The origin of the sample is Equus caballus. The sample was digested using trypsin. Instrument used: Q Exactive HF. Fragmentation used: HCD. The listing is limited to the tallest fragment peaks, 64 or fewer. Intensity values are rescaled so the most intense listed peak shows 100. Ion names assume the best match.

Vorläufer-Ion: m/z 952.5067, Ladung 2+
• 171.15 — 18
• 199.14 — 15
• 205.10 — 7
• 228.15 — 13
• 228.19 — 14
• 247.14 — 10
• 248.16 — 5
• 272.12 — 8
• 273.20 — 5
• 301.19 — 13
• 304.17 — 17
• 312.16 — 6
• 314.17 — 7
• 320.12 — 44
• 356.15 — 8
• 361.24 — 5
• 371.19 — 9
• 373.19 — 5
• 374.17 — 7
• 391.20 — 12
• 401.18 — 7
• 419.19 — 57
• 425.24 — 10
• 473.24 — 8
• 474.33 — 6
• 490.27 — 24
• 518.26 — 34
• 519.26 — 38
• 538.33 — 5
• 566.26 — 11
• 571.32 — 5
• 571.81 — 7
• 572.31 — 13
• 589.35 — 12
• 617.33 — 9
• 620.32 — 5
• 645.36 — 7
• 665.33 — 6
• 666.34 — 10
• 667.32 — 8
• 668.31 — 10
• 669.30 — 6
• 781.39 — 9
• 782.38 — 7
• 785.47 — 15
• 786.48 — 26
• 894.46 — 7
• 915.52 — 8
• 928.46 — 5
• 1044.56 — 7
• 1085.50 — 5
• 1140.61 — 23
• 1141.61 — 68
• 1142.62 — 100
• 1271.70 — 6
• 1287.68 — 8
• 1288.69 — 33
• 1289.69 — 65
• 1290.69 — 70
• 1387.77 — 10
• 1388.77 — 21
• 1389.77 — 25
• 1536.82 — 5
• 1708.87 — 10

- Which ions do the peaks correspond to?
  248.16	y2
361.24	y3
474.33	y4
589.35	y5
785.47	y7
1140.61	y10
1287.68	y11
199.14	b2
314.17	b3
371.19	b4
518.26	b5
617.33	b6
894.46	y16-NH3^2
171.15	a2
490.27	a5

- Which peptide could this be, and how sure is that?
  1. VVDGFVFPEEPVDLLTK (0.99)

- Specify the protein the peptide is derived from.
  Carboxylic ester hydrolase (CES5A, F7C7A8), residues 313 to 329.

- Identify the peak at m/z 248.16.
  m/z 248.16, ion y2, the last 2 residues (TK), charge 1+.

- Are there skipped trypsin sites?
  Zero.

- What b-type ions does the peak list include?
  b2, b3, b4, b5 and b6.